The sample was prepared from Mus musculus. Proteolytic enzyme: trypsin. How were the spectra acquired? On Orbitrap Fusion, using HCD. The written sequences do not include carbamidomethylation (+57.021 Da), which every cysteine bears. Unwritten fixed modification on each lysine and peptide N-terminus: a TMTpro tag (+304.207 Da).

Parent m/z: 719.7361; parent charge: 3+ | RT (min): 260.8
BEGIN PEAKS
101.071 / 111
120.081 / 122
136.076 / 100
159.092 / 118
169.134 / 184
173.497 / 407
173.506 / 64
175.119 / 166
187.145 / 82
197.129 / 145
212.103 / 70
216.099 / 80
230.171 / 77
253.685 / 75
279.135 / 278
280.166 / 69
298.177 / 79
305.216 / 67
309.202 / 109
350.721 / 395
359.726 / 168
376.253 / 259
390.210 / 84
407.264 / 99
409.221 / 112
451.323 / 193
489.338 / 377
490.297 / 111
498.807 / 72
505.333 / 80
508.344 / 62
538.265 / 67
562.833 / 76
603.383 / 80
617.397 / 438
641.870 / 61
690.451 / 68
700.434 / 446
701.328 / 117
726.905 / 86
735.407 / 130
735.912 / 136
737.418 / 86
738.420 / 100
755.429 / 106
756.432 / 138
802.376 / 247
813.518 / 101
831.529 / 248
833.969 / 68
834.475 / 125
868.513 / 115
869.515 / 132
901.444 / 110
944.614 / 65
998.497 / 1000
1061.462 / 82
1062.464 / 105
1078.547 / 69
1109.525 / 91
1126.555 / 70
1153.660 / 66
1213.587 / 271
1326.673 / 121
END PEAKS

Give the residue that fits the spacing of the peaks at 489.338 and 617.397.
The gap amounts to 128.059; the matching residue is glutamine (Q) at residue mass 128.059.

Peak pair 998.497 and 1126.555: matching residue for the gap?
Gap of 128.058 observed, consistent with residue mass 128.059 for glutamine (Q).

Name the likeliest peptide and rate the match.
* ALQTILSQPVTYEAYR, 0.99

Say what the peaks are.
imm. Q = 101.071, imm. Y = 136.076, int. PV-CO = 169.134, y1 = 175.119, int. PV = 197.129, int. SQ = 216.099, int. PVT-H2O = 280.166, int. PVT = 298.177, tag ion = 305.216, b1 = 376.253, y3 = 409.221, b2 = 489.338, y4 = 538.265, b3 = 617.397, b4-H2O = 700.434, y5 = 701.328, y6 = 802.376, b5-H2O = 813.518, b5 = 831.529, y7 = 901.444, b6 = 944.614, y8 = 998.497, y9-NH3 = 1109.525, y9 = 1126.555, y10 = 1213.587, y11 = 1326.673